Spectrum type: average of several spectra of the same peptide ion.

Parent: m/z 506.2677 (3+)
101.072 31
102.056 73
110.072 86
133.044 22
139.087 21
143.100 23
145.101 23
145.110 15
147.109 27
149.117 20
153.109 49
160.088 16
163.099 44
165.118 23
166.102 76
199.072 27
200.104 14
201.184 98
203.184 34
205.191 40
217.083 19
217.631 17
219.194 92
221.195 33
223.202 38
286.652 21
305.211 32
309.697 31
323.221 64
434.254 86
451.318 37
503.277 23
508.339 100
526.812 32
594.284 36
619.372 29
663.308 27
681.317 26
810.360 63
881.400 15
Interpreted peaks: 101.072 imm. Q, 102.056 imm. E, 133.044 imm. C(cam), 305.211 whole tag, 434.254 b1, 451.318 y1, 508.339 y2, 594.284 b2, 619.372 y3-NH3, 663.308 b3-H2O, 681.317 b3, 810.360 b4, 881.400 b5
First choice: [iTRAQ8plex]-EC[Carbamidomethyl]SEAQGK[iTRAQ8plex], confident, 99%
Mods: an iTRAQ 8-plex tag on the N-terminus, carbamidomethylation on C2 and an iTRAQ 8-plex tag on K8
Molecular formula: C48[13C]14H105N17[15N]2O22S
Theoretical neutral mass: 1515.7813 Da
From protein: Nitrite reductase (NADH) large subunit (nirB, P08201)
Position in protein: 684-691
Organism: Escherichia coli

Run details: Sample: Escherichia coli. The technique used to fragment the peptides was HCD.